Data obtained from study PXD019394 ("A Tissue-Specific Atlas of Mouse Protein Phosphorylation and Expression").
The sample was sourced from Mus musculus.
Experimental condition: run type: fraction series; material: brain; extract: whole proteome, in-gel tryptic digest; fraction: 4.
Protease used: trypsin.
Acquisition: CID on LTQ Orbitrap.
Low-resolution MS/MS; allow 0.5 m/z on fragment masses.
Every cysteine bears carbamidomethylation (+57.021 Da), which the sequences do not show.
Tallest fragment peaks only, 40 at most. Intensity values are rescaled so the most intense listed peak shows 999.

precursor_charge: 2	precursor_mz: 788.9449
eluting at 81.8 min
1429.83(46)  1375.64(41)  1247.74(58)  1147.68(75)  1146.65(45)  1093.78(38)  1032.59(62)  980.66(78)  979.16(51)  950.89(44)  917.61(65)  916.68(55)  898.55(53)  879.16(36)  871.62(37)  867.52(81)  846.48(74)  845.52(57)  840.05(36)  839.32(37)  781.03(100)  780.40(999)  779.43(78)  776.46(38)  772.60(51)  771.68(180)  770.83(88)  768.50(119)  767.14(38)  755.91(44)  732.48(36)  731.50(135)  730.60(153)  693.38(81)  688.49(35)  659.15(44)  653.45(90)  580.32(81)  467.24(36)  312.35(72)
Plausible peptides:
- QGGIQLLVDLLDHR (strong, 90%)
Molecular formula: C69H117N21O21
Monoisotopic mass: 1575.8733 Da
Precursor error: +1.2 ppm
Protein: Catenin delta-2 (Ctnnd2, O35927)
Species: Mus musculus
Neutral mass: 1575.875 Da
Residues the ladder does not order: Q1-Q5, L10-D12, H13-R14
Fragment ions: 312.35 y2, 467.24 b5-NH3, 580.32 b6-NH3, 653.45 y5, 693.38 b7-NH3, 768.50 y6, 780.40 precursor-H2O++, 867.52 y7, 980.66 y8, 1093.78 y9, 1247.74 b12-H2O